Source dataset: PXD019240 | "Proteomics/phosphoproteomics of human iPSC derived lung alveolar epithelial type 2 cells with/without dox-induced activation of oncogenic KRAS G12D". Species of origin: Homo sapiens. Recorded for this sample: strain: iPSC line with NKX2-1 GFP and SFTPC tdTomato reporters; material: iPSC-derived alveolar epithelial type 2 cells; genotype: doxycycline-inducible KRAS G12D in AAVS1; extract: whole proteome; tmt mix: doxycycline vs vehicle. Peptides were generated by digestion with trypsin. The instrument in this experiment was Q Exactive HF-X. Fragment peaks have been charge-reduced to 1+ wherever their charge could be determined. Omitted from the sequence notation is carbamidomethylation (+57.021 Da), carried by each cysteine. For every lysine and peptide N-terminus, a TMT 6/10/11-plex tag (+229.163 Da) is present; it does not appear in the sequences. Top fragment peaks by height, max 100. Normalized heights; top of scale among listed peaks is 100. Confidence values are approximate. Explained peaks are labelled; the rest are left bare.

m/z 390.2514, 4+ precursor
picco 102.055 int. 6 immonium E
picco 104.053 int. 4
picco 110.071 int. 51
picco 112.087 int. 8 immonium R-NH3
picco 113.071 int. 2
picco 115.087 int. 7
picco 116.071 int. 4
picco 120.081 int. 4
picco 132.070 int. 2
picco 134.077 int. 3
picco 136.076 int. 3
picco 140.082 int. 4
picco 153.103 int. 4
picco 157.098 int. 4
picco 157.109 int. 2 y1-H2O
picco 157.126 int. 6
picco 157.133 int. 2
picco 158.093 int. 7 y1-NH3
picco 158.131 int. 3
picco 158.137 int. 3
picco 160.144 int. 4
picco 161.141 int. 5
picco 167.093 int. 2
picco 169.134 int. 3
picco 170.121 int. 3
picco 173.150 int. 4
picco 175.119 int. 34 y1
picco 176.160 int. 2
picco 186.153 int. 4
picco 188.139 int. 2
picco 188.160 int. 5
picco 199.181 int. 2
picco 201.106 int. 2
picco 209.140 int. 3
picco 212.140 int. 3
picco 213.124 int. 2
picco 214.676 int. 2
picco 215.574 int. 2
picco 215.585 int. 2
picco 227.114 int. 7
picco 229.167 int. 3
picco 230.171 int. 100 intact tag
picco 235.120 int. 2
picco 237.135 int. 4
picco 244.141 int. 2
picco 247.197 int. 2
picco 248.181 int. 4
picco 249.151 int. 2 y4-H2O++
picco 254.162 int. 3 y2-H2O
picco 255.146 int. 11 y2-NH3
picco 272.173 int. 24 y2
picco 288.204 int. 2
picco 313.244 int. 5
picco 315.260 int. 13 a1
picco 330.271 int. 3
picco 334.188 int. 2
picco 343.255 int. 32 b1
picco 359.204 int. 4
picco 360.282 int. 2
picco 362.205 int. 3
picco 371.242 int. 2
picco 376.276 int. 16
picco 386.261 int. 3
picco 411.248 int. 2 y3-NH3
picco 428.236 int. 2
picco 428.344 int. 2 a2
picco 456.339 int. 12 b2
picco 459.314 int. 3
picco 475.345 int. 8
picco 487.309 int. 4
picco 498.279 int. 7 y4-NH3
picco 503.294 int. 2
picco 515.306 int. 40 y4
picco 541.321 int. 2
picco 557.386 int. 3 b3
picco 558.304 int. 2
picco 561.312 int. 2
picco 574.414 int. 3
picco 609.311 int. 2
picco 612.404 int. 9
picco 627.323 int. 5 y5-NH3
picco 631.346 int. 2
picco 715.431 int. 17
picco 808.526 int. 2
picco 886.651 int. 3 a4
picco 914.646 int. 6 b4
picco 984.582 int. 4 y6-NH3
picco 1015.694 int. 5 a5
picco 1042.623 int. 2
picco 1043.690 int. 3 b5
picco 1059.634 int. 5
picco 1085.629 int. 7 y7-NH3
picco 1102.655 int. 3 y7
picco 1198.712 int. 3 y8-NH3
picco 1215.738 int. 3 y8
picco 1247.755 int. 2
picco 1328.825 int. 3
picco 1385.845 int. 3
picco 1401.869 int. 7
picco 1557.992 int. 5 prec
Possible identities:
1) LITKESRPR [almost certain]
Elemental formula: C63[13C]8H126N18[15N]2O18 | Calculated monoisotopic mass: 1556.9768 Da | Share of listed intensity explained: 54% | Bond coverage: 7 of 8 | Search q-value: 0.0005 | Organism: Homo sapiens